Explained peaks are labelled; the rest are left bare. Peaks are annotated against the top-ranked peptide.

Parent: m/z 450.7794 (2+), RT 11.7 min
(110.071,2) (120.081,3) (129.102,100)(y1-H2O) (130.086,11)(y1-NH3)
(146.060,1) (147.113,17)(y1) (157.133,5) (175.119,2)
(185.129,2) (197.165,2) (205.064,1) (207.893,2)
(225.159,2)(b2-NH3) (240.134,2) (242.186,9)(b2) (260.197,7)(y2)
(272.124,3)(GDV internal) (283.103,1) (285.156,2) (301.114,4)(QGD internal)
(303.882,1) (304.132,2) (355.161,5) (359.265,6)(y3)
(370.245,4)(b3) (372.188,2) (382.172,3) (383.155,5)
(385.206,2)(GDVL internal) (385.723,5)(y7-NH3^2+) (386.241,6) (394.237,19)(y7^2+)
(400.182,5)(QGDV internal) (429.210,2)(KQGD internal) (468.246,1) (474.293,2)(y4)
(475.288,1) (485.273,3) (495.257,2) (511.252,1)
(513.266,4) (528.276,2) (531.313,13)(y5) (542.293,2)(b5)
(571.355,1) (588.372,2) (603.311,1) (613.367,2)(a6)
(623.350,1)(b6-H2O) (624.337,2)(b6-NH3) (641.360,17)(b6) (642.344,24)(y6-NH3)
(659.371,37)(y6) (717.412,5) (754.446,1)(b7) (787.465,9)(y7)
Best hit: LKQGDVLK
Reliability: near certain
Other contenders: none found
Calculated mass: 899.5440 Da; Mass error: +0.3 ppm; Measured neutral mass: 899.544 Da

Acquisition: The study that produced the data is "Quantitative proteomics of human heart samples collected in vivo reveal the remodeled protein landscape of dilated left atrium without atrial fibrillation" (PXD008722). Sample species: Homo sapiens. Experimental condition: material: right atrium biopsy; clinical group: mitral valve regurgitation; fraction: 1. Protease: trypsin. Acquisition details: instrument Q Exactive, fragmentation HCD.